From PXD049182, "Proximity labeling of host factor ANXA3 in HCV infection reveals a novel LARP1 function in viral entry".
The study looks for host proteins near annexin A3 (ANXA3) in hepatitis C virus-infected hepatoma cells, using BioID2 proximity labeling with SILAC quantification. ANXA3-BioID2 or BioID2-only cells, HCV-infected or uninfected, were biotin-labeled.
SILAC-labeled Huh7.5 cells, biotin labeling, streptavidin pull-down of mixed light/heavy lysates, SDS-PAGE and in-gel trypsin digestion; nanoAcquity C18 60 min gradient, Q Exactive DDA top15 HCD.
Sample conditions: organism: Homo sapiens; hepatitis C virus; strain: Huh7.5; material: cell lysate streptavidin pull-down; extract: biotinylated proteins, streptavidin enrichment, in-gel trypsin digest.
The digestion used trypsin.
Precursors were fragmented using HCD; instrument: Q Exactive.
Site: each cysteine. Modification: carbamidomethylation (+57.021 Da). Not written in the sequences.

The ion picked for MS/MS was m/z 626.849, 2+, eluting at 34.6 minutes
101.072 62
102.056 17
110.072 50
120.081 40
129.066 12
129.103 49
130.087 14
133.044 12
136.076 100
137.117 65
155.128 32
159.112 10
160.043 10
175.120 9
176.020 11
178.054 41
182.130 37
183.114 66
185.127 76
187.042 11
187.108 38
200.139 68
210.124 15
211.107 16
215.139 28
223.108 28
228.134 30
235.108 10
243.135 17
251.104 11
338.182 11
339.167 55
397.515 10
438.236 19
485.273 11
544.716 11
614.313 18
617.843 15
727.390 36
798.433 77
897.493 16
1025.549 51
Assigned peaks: y1 +R[+10.0083] 185.127; y4 +TAQ 485.273; y5 +E 614.313; y6 +L 727.390; y7 +A 798.433; y8 +V 897.493; y9 +Q 1025.549; b2 +QV 228.134; b2-H2O 210.124; b2-NH3 211.107; b3-H2O 338.182; b3-NH3 339.167; b4-NH3 438.236; a1 101.072; a2 200.139; precursor-H2O++ 617.843; int LE-CO 215.139; int LE 243.135; imm(E) 102.056
Match: QVQVALETAQR[+10.0083] (confidence 0.99)
Modified residues: a heavy SILAC label on R11
Calculated monoisotopic mass: 1251.6811 Da
Matched intensity: 48%
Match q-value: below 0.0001
From protein: Plectin (PLEC, Q15149)
Position in protein: 1699-1709
Residues whose order the peaks leave open: Q1-V2, T8-Q10